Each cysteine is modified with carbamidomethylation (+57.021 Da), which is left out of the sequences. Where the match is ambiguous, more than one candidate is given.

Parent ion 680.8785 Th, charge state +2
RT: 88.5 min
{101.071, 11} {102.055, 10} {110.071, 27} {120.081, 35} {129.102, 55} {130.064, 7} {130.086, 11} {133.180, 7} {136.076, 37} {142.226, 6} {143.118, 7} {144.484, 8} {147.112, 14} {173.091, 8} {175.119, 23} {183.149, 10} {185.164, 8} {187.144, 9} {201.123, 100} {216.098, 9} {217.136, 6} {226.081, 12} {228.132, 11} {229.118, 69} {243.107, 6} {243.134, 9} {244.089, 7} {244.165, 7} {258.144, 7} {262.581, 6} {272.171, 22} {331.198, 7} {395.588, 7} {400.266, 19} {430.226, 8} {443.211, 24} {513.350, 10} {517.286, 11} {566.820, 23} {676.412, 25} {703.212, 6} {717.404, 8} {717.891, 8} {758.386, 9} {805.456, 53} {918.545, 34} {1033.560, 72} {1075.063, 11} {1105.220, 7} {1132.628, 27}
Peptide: DIVDIEYIKPR
Certainty: 0.99
PTMs: none | Formula: C62H101N15O19 | Calculated monoisotopic mass: 1359.7398 Da | Error: +1.9 ppm | Explained intensity: 61% | Bonds covered: 9 of 10 | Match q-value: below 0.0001 | Source protein: YIEGIA domain-containing protein (BATR1942_09300, A0ABN3ZDC6) | Species: Bacillus atrophaeus | Residues whose order the peaks leave open: D1-I2
Peaks accounted for: 201.123 [a2], 1033.560 [y8], 229.118 [b2], 805.456 [y6], 136.076 [Y immonium], 918.545 [y7], 1132.628 [y9], 676.412 [y5], 443.211 [b4], 175.119 [y1], 566.820 [y9^2], 272.171 [y2], 400.266 [y3], 517.286 [y8^2], 102.055 [E immonium], 513.350 [y4], 243.134 [internal-IE]

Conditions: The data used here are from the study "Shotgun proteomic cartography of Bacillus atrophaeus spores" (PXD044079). Sample origin: Bacillus atrophaeus ATCC 9372. Sample details: strain: ATCC 9372; material: spores; extract: SDS-PAGE single band, trypsin digest. enzyme=trypsin. Instrument | Q Exactive HF.